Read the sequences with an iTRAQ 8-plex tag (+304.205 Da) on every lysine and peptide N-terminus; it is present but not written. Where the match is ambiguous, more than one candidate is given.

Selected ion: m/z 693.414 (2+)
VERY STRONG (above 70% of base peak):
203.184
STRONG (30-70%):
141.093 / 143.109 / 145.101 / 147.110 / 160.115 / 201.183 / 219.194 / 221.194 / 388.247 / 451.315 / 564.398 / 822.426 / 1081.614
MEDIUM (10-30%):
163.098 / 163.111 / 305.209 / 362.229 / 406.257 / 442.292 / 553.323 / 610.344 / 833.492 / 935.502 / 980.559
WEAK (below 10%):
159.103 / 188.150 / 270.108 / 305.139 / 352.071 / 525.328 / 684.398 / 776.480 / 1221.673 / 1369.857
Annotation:
| m/z | ion |
|---|---|
| 451.315 | y1 |
| 564.398 | y2 |
| 776.480 | y4 |
| 833.492 | y5 |
| 980.559 | y6 |
| 406.257 | b1 |
| 553.323 | b2 |
| 610.344 | b3 |
| 822.426 | b5 |
| 935.502 | b6 |
| 525.328 | a2 |
| 684.398 | parent-H2O++ |
| 270.108 | int. GPD |
| 305.209 | cleaved tag |
Peptide matches:
* TFGPDLK [99%]
PTMs: only the fixed ones
Chemical formula: C50[13C]14H104N14[15N]2O17
Calculated mass: 1384.8176 Da
Explained intensity: 33%
Bond coverage: 5 of 6
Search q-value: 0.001
Observed mass: 1384.813 Da
Residues the ladder does not order: P4-D5

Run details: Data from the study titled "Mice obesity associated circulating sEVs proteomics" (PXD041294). Experimental condition: organism: Mus musculus; strain: C57BL/6; material: circulating small extracellular vesicles from blood; extract: ultracentrifugation-purified small extracellular vesicles, tryptic peptides; diet: control diet and high fat diet samples mixed (iTRAQ). Digestion: trypsin. These spectra were measured on Q Exactive.